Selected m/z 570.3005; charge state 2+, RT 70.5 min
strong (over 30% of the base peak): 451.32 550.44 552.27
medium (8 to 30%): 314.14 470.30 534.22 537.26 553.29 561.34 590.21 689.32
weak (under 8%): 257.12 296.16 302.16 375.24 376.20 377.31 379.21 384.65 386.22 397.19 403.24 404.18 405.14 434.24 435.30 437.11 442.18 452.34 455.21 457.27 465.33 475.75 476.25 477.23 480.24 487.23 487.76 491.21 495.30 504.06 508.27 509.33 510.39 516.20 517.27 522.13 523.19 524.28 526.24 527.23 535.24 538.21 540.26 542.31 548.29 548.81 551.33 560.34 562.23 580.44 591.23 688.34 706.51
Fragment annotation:
451.32  y1+
550.44  y2+
706.51  y4+
491.21  b4+
590.21  b5+
689.32  b6+
561.34  p-H2O++
452.34  y1+ 13C
551.33  y2+ 13C
591.23  b5+ 13C
Possible sequences:
#1 (ac)-M(ox)DEGVVK(tmtpro)	confident, 98%
Elemental formula: C42[13C]7H83N9[15N]2O17S
Bond coverage: 4 of 6
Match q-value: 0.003
From protein: PHD finger protein 3 (PHF3, Q92576)
Residues: 89-95
Neutral mass: 1138.586 Da

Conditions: The biological material was derived from Homo sapiens. The sample: strain: Ramos; material: cells; extract: streptavidin enrichment of probe-labelled proteins (protein-directed ABPP); method: TMT multiplex, MS3, Orbitrap; multiplexed conditions: DMSO or competitors FWG-1A, FWG-1B, FWG-2A, FWG-2B (50 µM, 3 h) followed by alkyne probes FWG-3A, FWG-3B, FWG-4A, FWG-4B (10 µM, 1 h); fraction: 02. The digestion used trypsin. Fragmentation: CID. Expect fragment mass errors of up to 0.5 m/z.